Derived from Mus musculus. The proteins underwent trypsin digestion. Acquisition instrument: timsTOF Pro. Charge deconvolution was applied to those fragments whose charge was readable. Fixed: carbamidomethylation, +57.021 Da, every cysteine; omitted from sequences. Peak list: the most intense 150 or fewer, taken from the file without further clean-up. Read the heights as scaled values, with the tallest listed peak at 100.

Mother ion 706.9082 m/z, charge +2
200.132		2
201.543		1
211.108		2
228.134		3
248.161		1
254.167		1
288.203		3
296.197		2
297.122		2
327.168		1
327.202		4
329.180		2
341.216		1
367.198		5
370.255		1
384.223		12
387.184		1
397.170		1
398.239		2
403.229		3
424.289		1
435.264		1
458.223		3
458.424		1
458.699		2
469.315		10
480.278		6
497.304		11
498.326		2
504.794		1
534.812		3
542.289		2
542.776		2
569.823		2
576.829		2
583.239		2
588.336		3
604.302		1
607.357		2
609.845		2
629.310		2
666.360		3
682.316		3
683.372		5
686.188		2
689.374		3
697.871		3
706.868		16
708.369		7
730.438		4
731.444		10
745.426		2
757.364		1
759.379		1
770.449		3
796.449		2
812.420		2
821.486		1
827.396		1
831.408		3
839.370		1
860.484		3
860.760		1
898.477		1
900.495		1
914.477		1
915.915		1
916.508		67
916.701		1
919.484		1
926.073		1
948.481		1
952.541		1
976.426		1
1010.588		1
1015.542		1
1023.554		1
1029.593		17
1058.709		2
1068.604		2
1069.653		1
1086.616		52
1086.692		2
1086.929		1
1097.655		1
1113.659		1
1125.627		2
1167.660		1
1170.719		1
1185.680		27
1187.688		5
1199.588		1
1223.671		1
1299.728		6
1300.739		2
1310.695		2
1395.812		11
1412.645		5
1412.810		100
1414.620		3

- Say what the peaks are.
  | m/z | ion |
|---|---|
| 288.203 | y2 |
| 403.229 | y3 |
| 730.438 | y5 |
| 916.508 | y7 |
| 1029.593 | y8 |
| 1086.616 | y9 |
| 1185.680 | y10 |
| 1299.728 | y11 |
| 228.134 | b2 |
| 327.202 | b3 |
| 384.223 | b4 |
| 497.304 | b5 |
| 683.372 | b7 |
| 796.449 | b8 |
| 1010.588 | b9 |
| 1068.604 | y9-H2O |
| 1167.660 | y10-H2O |
| 211.108 | b2-NH3 |
| 367.198 | b4-NH3 |
| 480.278 | b5-NH3 |
| 469.315 | a5 |
| 1412.810 | precursor |
| 1300.739 | y11 13C |

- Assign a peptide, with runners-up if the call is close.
  INVGIGEIK[hydroxyisobutyryl]DIR - high, 90%

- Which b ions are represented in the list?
  b2, b3, b4, b5, b7, b8 and b9.

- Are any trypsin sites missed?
  None.